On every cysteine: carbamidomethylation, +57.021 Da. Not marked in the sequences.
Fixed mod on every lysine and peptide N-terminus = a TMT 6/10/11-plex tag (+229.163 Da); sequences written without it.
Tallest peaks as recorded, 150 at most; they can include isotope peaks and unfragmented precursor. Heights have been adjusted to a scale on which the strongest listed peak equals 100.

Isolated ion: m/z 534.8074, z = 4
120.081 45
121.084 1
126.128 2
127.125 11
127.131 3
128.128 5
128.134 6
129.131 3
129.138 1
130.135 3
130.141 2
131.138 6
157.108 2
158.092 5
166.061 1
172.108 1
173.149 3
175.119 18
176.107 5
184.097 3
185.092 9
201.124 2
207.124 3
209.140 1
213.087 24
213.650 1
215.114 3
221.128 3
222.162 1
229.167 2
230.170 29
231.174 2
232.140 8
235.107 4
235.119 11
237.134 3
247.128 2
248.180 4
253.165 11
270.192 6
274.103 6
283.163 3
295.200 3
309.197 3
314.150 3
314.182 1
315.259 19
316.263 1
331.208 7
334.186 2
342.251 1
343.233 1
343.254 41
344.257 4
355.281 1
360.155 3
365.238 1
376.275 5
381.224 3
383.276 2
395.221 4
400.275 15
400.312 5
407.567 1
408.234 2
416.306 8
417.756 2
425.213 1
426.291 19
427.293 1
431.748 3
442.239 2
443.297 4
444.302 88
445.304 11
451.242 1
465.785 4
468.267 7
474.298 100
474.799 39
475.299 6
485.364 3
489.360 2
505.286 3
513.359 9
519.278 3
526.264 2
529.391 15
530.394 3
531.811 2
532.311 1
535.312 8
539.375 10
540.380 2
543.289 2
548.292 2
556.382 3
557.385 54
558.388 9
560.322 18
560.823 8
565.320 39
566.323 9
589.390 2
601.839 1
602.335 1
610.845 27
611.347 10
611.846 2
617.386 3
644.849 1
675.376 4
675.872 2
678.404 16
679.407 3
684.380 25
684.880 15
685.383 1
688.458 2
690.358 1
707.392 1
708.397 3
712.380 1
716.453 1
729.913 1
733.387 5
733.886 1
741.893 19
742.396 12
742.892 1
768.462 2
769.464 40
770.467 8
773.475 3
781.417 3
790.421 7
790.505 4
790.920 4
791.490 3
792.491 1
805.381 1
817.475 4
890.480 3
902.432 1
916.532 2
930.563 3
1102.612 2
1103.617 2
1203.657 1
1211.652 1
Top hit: ITLPDFTGDLRIPHVGR
Match confidence: 99%
Could also be: none
Elemental formula: C94[13C]4H159N26[15N]O26
Monoisotopic mass: 2135.2054 Da
Intensity explained: 85%
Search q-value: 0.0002
Measured neutral mass: 2135.200 Da
Identified fragments: 175.12 is y1, 232.14 is y2, 331.21 is y3, 468.27 is y4, 565.32 is y5, 283.16 is y5++, 678.40 is y6, 417.76 is y7++, 474.30 is y8++, 531.81 is y9++, 560.32 is y10++, 610.85 is y11++, 407.57 is y11+++, 684.38 is y12++, 741.89 is y13++, 790.42 is y14++, 343.25 is b1, 444.30 is b2, 557.39 is b3, 769.46 is b5, 916.53 is b6, 729.91 is b11++, 157.11 is y1-H2O, 158.09 is y1-NH3, 215.11 is y2-NH3, 314.18 is y3-NH3, 451.24 is y4-NH3, 548.29 is y5-NH3, 817.48 is y7-NH3, 930.56 is y8-NH3, 465.79 is y8-NH3++, 1102.61 is y10-NH3, 1203.66 is y11-NH3, 601.84 is y11-H2O++, 602.34 is y11-NH3++, 675.38 is y12-H2O++, 733.39 is y13-NH3++, 781.42 is y14-H2O++, 426.29 is b2-H2O, 539.38 is b3-H2O, 315.26 is a1, 416.31 is a2, 529.39 is a3, 185.09 is internal PD-CO, 207.12 is internal PH-CO, 209.14 is internal HV-CO, 213.09 is internal PD, 235.12 is internal PH, 237.13 is internal HV, 270.19 is internal LR, 274.10 is internal TGD, 334.19 is internal PHV, 360.16 is internal PDF, 383.28 is internal LRI, 442.24 is internal GDLR, 120.08 is immonium F, 230.17 is cleaved tag, 126.13 is tag reporter, 127.13 is tag reporter, 127.13 is tag reporter, 128.13 is tag reporter, 128.13 is tag reporter, 129.13 is tag reporter, 129.14 is tag reporter, 130.14 is tag reporter, 130.14 is tag reporter, 131.14 is tag reporter, 121.08 is immonium F iso1, 231.17 is cleaved tag iso1, 316.26 is a1 iso1, 344.26 is b1 iso1, 427.29 is b2-H2O iso1, 445.30 is b2 iso1, 474.80 is y8++ iso1, 475.30 is y8++ iso2, 530.39 is a3 iso1, 532.31 is y9++ iso1, 540.38 is b3-H2O iso1, 558.39 is b3 iso1, 560.82 is y10++ iso1, 566.32 is y5 iso1, 611.35 is y11++ iso1, 611.85 is y11++ iso2, 675.87 is y12-H2O++ iso1, 679.41 is y6 iso1, 684.88 is y12++ iso1, 685.38 is y12++ iso2, 733.89 is y13-NH3++ iso1, 742.40 is y13++ iso1, 742.89 is y13++ iso2, 770.47 is b5 iso1, 790.92 is y14++ iso1, 1103.62 is y10-NH3 iso1

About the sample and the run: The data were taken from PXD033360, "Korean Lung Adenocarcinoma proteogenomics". Material from Homo sapiens was analysed. Proteolysis: trypsin. Recorded with HCD fragmentation (instrument: Q Exactive).